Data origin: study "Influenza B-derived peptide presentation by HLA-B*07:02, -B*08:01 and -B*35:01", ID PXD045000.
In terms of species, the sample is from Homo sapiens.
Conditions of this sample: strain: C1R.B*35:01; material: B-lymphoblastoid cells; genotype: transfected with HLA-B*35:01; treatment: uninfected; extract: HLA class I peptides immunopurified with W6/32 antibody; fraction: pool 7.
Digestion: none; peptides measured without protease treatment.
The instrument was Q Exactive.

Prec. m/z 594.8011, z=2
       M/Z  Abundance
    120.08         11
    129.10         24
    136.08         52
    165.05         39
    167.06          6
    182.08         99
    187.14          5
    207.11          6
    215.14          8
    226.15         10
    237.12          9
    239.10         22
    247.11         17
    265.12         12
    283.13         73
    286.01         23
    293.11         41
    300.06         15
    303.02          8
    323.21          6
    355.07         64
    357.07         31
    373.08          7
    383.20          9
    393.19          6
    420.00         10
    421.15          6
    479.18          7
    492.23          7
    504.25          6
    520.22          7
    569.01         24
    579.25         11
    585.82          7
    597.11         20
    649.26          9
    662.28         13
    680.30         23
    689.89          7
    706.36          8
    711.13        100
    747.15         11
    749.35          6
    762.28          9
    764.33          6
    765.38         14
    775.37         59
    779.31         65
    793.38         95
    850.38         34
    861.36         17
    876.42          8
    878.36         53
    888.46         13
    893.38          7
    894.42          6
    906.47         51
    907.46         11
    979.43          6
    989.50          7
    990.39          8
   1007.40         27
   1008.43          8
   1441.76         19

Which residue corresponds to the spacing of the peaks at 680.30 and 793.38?
Spacing 113.08 -> leucine or isoleucine (L/I), residue mass 113.08.

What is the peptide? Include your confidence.
SPAHGETLITY
Probability correct: 99%
Also possible: nothing close

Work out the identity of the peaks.
136.08 = imm Y; 182.08 = y1; 265.12 = y2-H2O; 283.13 = y2; 393.19 = b4; 579.25 = b6; 662.28 = b7-H2O; 680.30 = b7; 775.37 = b8-H2O; 793.38 = b8; 888.46 = b9-H2O; 906.47 = b9; 989.50 = b10-H2O